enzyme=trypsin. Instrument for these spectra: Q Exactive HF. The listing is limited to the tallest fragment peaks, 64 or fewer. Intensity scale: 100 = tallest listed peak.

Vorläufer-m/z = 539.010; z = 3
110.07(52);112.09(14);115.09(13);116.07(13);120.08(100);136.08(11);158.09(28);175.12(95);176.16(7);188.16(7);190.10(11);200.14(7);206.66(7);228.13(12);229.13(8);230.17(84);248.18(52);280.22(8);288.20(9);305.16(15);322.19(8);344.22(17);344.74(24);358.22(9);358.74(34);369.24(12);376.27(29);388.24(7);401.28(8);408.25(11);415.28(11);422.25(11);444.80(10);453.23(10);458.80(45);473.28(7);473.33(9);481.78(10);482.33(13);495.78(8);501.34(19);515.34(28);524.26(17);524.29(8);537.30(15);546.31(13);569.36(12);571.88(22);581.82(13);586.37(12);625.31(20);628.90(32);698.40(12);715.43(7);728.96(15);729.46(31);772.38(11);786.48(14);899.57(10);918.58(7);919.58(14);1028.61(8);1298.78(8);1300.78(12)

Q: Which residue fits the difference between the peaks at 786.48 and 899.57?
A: The difference is 113.09, which corresponds to leucine or isoleucine (L/I), residue mass 113.08.

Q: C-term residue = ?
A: Residue: arginine (R).

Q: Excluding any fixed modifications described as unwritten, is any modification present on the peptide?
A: Yes. To report: a TMT 6/10/11-plex tag on the N-terminus and a TMT 6/10/11-plex tag on K1.

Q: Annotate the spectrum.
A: 112.09 (R-NH3 immonium), 158.09 (y1-NH3), 175.12 (y1), 229.13 (y2-NH3), 230.17 (whole tag), 358.74 (b2(2+)), 415.28 (b3(2+)), 458.80 (b4(2+)), 473.28 (y4), 515.34 (b5(2+)), 571.88 (b6(2+)), 586.37 (y5), 628.90 (b7(2+)), 786.48 (y7), 899.57 (y8), 1028.61 (y9)

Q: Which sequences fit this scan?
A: [TMT6plex]-K[TMT6plex]EISILNIAR - almost certain, 99%

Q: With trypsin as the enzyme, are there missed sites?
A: 1: after K1.